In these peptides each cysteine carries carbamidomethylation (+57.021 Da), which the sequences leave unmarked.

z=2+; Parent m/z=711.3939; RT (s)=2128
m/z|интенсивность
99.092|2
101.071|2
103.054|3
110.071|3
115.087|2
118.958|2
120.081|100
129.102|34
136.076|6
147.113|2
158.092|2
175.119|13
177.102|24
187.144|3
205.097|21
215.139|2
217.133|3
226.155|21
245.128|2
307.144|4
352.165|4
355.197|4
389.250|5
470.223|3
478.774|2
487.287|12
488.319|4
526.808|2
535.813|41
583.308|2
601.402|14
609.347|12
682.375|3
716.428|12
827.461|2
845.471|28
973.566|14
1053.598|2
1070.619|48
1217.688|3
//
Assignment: GFFPKEDLVTLR
Reliability: 0.99
Cleavages seen: 9 of 11 | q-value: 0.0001 | Source protein: Transketolase 1 (tktA, C7GFA3) | Measured neutral mass: 1420.773 Da | Order taken from the database: G1-F2, T10-L11
Fragment matches:
120.081,imm(F)
158.092,y1-NH3
175.119,y1
177.102,a2
187.144,TL-CO internal
205.097,b2
215.139,TL internal
217.133,FP-CO internal
226.155,PK internal
245.128,FP internal
352.165,b3
355.197,PKE internal
389.250,y3
470.223,PKED internal
478.774,y8-NH3++
487.287,y8++
488.319,y4
526.808,y9-H2O++
535.813,y9++
583.308,PKEDL internal
601.402,y5
609.347,y10++
682.375,PKEDLV internal
716.428,y6
827.461,y7-H2O
845.471,y7
973.566,y8
1053.598,y9-NH3
1070.619,y9
1217.688,y10

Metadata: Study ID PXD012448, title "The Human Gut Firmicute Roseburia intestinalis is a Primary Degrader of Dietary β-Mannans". Taxonomy: Roseburia intestinalis L1-82. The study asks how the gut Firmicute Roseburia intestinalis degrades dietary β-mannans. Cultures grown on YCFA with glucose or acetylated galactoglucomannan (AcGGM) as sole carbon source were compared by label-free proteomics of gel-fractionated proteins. Peptides were produced with trypsin as the protease. Recorded with HCD fragmentation (instrument: Q Exactive).